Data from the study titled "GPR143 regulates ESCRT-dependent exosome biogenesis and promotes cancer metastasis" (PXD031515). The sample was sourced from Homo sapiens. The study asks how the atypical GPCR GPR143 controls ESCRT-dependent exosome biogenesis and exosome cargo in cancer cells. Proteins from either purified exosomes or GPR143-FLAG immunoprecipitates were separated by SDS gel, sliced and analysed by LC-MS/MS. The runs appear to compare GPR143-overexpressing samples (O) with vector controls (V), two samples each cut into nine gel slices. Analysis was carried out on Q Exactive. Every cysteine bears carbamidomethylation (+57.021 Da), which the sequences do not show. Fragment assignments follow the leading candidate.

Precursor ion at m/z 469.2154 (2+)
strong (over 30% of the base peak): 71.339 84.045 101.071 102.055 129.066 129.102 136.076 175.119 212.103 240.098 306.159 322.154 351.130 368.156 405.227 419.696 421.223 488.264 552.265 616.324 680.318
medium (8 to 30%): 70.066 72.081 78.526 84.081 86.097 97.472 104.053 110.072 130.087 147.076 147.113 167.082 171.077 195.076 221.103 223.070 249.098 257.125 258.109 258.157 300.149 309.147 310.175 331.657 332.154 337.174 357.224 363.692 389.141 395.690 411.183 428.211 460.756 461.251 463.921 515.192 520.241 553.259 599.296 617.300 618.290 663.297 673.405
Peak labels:
240.10: b2-H2O
84.05: immonium E-H2O
175.12: y1
306.16: y2
616.32: y5-CH4SO
680.32: y5
368.16: b3-H2O
552.27: y4
102.06: a1
101.07: immonium Q
405.23: y3
488.26: y4-CH4SO
72.08: immonium V
258.11: b2
663.30: y5-NH3
104.05: immonium M
553.26: y4 13C
515.19: b4-H2O
332.15: y5-NH3²⁺
Proposed peptide: EQQM[+15.9949]VMR [about even]; alternatively EQQMVM[+15.9949]R [about even]
Observed mass: 936.416 Da